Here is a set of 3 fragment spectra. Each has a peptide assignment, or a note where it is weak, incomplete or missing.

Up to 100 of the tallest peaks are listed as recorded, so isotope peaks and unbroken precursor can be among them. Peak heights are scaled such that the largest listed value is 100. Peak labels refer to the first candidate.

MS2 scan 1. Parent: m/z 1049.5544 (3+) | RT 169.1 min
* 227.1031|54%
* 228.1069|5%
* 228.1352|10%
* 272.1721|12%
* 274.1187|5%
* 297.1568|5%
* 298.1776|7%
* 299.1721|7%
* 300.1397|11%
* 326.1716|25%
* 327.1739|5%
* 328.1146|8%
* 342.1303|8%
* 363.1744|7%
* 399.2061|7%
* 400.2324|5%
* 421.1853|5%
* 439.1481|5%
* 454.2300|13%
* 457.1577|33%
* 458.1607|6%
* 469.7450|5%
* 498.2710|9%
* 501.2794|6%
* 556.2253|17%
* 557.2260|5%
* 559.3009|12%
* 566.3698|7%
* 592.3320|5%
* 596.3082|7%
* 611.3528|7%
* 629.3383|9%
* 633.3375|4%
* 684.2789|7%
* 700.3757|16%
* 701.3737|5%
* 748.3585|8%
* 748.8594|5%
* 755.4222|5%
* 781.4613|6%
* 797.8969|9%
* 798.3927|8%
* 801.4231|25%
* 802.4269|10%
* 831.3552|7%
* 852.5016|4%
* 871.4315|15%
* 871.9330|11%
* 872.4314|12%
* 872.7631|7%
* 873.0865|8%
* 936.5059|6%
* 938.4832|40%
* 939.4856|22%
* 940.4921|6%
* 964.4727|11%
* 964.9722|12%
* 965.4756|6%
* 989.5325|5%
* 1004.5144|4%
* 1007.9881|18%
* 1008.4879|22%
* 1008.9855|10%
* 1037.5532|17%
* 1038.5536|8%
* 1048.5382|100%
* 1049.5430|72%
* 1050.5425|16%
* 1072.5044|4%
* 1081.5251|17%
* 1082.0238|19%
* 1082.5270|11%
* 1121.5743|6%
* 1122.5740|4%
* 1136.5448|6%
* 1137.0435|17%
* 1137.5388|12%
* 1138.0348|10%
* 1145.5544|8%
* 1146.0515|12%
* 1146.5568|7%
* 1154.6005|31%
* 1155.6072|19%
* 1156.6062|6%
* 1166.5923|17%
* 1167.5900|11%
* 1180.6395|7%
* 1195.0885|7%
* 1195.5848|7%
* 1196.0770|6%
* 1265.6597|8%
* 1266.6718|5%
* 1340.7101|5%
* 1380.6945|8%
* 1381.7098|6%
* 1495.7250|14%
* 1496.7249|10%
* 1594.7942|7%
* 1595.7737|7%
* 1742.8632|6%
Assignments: no ion series assigned
Candidate: unknown

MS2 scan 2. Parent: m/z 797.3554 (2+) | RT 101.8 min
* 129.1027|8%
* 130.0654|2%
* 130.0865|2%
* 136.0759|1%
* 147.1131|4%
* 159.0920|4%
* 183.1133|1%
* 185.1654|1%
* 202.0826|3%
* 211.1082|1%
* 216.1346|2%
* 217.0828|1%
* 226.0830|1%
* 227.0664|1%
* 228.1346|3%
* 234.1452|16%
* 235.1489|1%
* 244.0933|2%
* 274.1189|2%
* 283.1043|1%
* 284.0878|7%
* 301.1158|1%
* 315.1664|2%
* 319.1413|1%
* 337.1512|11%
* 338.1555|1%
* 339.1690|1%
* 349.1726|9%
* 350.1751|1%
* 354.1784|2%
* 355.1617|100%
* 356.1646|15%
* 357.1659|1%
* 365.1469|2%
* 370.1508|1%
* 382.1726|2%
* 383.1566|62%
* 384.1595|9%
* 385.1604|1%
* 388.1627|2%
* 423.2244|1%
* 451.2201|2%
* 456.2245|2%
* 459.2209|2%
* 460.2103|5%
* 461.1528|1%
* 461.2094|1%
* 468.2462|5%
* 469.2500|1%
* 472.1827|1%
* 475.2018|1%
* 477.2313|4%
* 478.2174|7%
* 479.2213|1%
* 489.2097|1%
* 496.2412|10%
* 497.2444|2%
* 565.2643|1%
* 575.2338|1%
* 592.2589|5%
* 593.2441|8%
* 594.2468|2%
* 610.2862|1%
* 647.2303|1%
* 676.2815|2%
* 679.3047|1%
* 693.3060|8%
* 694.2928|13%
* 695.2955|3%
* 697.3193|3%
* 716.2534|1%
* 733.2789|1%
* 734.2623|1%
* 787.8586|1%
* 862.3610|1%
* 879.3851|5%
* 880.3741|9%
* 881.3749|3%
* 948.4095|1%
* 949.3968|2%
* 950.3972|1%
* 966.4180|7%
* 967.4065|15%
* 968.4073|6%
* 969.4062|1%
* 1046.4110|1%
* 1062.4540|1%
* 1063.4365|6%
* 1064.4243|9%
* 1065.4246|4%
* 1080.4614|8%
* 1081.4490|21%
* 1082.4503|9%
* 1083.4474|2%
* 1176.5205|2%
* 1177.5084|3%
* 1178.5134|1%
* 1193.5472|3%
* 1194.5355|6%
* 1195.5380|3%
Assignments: no ion series assigned
Candidate: unassigned

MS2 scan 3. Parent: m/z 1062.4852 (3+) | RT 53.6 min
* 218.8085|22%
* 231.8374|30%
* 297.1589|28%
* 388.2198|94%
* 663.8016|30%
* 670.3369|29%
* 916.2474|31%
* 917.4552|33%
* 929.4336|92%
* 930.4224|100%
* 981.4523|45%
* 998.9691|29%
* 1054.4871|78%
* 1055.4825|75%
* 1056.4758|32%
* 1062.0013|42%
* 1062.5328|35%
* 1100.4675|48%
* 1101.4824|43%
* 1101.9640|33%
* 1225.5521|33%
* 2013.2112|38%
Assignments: no ion series assigned
Candidate: no reliable match

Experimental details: organism=Homo sapiens. The sample: strain: CMK; health: myeloid leukemia of Down syndrome (cell line); extract: anti-ARID3A pull-down. Proteolytic enzyme: trypsin. Spectra from Q Exactive HF, fragmentation method HCD.